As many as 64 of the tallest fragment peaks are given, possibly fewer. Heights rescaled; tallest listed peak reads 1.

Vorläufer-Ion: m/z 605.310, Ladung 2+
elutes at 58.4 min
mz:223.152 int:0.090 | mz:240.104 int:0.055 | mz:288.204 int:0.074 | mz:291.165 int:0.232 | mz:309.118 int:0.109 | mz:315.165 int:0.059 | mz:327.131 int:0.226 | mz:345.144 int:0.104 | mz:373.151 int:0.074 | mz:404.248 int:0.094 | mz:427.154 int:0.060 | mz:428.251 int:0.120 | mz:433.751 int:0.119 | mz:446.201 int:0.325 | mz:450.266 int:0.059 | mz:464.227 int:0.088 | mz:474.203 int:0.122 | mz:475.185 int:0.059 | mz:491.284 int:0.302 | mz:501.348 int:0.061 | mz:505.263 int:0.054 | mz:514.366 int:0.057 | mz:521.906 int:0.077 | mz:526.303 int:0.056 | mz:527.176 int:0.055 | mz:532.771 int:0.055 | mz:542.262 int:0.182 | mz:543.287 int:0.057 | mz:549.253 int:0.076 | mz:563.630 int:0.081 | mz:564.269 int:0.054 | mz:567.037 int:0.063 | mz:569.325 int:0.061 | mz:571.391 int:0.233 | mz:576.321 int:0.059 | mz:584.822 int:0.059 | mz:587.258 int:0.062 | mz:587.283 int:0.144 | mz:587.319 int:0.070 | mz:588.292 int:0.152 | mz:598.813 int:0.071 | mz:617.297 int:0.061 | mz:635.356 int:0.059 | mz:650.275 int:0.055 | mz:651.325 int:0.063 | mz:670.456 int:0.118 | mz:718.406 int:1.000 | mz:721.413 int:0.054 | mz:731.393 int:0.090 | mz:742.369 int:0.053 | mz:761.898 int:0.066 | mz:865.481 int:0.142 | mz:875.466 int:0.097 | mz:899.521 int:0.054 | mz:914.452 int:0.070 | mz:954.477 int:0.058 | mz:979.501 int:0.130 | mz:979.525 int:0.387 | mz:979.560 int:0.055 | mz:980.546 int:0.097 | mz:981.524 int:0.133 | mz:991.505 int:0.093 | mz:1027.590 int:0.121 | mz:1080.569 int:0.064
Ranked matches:
1) ETNFLNSLSGK [99%]
Modifications: none
Molecular formula: C52H84N14O19
Calculated monoisotopic mass: 1208.6037 Da
Share of listed intensity explained: 45%
Order not shown by the fragments: L5-N6, S9-K11
Peaks accounted for:
mz:223.152 int:0.090 "?" | mz:240.104 int:0.055 "?" | mz:288.204 int:0.074 "?" | mz:291.165 int:0.232 "y3" | mz:309.118 int:0.109 "?" | mz:315.165 int:0.059 "int. LNS" | mz:327.131 int:0.226 "b3-H2O" | mz:345.144 int:0.104 "b3" | mz:373.151 int:0.074 "?" | mz:404.248 int:0.094 "y4" | mz:427.154 int:0.060 "?" | mz:428.251 int:0.120 "int. LNSL" | mz:433.751 int:0.119 "?" | mz:446.201 int:0.325 "?" | mz:450.266 int:0.059 "?" | mz:464.227 int:0.088 "?" | mz:474.203 int:0.122 "b4-H2O" | mz:475.185 int:0.059 "b4-NH3" | mz:491.284 int:0.302 "y5" | mz:501.348 int:0.061 "?" | mz:505.263 int:0.054 "?" | mz:514.366 int:0.057 "?" | mz:521.906 int:0.077 "?" | mz:526.303 int:0.056 "?" | mz:527.176 int:0.055 "?" | mz:532.771 int:0.055 "?" | mz:542.262 int:0.182 "?" | mz:543.287 int:0.057 "?" | mz:549.253 int:0.076 "?" | mz:563.630 int:0.081 "?" | mz:564.269 int:0.054 "?" | mz:567.037 int:0.063 "?" | mz:569.325 int:0.061 "?" | mz:571.391 int:0.233 "?" | mz:576.321 int:0.059 "?" | mz:584.822 int:0.059 "?" | mz:587.258 int:0.062 "?" | mz:587.283 int:0.144 "b5-H2O" | mz:587.319 int:0.070 "y6-H2O" | mz:588.292 int:0.152 "y6-NH3" | mz:598.813 int:0.071 "?" | mz:617.297 int:0.061 "?" | mz:635.356 int:0.059 "?" | mz:650.275 int:0.055 "?" | mz:651.325 int:0.063 "?" | mz:670.456 int:0.118 "?" | mz:718.406 int:1.000 "y7" | mz:721.413 int:0.054 "?" | mz:731.393 int:0.090 "?" | mz:742.369 int:0.053 "?" | mz:761.898 int:0.066 "?" | mz:865.481 int:0.142 "y8" | mz:875.466 int:0.097 "?" | mz:899.521 int:0.054 "?" | mz:914.452 int:0.070 "?" | mz:954.477 int:0.058 "?" | mz:979.501 int:0.130 "?" | mz:979.525 int:0.387 "y9" | mz:979.560 int:0.055 "?" | mz:980.546 int:0.097 "?" | mz:981.524 int:0.133 "?" | mz:991.505 int:0.093 "?" | mz:1027.590 int:0.121 "?" | mz:1080.569 int:0.064 "y10"

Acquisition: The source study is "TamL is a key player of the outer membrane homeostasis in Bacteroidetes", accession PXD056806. Organism: Flavobacterium johnsoniae. The sample: medium: CYE medium. Digestion: trypsin. Analysis was carried out on timsTOF Pro.